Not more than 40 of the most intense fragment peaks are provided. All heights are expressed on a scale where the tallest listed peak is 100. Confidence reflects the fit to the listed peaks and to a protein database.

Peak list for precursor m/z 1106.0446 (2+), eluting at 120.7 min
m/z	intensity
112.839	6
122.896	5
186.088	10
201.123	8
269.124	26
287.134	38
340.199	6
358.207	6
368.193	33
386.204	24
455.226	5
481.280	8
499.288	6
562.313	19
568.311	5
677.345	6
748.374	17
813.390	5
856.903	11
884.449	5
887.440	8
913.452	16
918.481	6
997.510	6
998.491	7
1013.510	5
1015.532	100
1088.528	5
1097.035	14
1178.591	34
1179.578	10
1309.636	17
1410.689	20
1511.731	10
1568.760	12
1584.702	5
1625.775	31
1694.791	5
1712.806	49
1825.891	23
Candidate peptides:
#1 ANTVLSGGTTMYPGIADRMQK (almost certain)
Molecular formula: C93H155N27O31S2
Calculated mass: 2210.0824 Da
Mass error: -3.5 ppm
Cleavages seen: 15 of 20
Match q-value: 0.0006
Residues the ladder does not order: A1-N2, G14-I15, R18-K21
Ions assigned:
ion	m/z
b2	186.088
internal TV	201.123
b3-H2O	269.124
b3	287.134
a4	358.207
b4-H2O	368.193
b4	386.204
b5-H2O	481.280
b5	499.288
y4	562.313
b6-H2O	568.311
y5	677.345
y6	748.374
y15 2+	813.390
y16 2+	856.903
b10-H2O	884.449
y17 2+	913.452
y8	918.481
y9-H2O	997.510
y19 2+	1013.510
y9	1015.532
precursor-H2O 2+	1097.035
y10	1178.591
y11	1309.636
y12	1410.689
y13	1511.731
y14	1568.760
y15	1625.775
y16-H2O	1694.791
y16	1712.806
y17	1825.891

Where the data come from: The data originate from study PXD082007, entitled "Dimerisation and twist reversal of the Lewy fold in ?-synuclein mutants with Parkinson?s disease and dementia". The sample was prepared from Homo sapiens. Experimental condition: material: brain; extract: sarkosyl-insoluble fraction; method: label-free LC-MS/MS, Q Exactive Plus. Protein digestion was performed with trypsin. Fragmented using HCD.